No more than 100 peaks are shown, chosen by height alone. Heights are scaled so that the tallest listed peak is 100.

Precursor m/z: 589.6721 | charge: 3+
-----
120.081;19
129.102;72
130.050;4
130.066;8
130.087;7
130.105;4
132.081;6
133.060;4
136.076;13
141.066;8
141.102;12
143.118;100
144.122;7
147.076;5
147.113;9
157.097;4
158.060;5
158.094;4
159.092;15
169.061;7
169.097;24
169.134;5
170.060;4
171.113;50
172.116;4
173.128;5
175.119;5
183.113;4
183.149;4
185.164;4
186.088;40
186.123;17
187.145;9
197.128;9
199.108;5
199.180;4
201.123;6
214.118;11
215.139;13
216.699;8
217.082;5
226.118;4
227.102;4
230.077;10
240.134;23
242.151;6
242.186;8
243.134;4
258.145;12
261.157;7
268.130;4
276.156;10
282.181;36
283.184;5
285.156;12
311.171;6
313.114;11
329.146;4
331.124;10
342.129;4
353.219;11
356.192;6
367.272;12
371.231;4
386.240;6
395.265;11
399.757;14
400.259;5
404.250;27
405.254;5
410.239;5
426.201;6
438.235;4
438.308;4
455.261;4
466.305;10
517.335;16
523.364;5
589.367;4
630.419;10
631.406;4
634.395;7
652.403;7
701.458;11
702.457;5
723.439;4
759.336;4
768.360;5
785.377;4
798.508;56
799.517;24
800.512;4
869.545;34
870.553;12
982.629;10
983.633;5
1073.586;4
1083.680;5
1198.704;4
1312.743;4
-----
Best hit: AVANVNDTIAPALIKEK (secure, 99%)
Calculated monoisotopic mass: 1765.9938 Da
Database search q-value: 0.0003
Protein: Enolase (ENO, Q9HDT3)
Location: 65-81
Order taken from the database: A1-V2
Identified fragments:
| m/z | ion |
|---|---|
| 147.11 | y1 |
| 276.16 | y2 |
| 404.25 | y3 |
| 517.34 | y4 |
| 630.42 | y5 |
| 701.46 | y6 |
| 798.51 | y7 |
| 399.76 | y7^2 |
| 869.55 | y8 |
| 982.63 | y9 |
| 1083.68 | y10 |
| 1198.70 | y11 |
| 1312.74 | y12 |
| 171.11 | b2 |
| 242.15 | b3 |
| 356.19 | b4 |
| 455.26 | b5 |
| 785.38 | b8 |
| 129.10 | y1-H2O |
| 130.09 | y1-NH3 |
| 258.15 | y2-H2O |
| 130.07 | y2-NH3^2 |
| 386.24 | y3-H2O |
| 438.24 | b5-NH3 |
| 143.12 | a2 |
| 240.13 | int(APA) |
| 282.18 | int(IAP) |
| 285.16 | int(VAN) |
| 313.11 | int(NDT-H2O) |
| 329.15 | int(VND) |
| 331.12 | int(NDT) |
| 353.22 | int(IAPA) |
| 371.23 | int(IKE) |
| 395.27 | int(PALI) |
| 652.40 | int(PALIKE) |
| 144.12 | a2 isotope |
| 172.12 | b2 isotope |
| 283.18 | int(IAP) isotope |
| 400.26 | y7^2 isotope |
| 405.25 | y3 isotope |
| 702.46 | y6 isotope |
| 799.52 | y7 isotope |
| 870.55 | y8 isotope |
| 983.63 | y9 isotope |

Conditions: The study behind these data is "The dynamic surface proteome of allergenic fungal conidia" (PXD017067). Recorded for this sample: organism: Alternaria alternata; material: resting conidia. For digestion, trypsin was used. The instrument in this experiment was Q Exactive.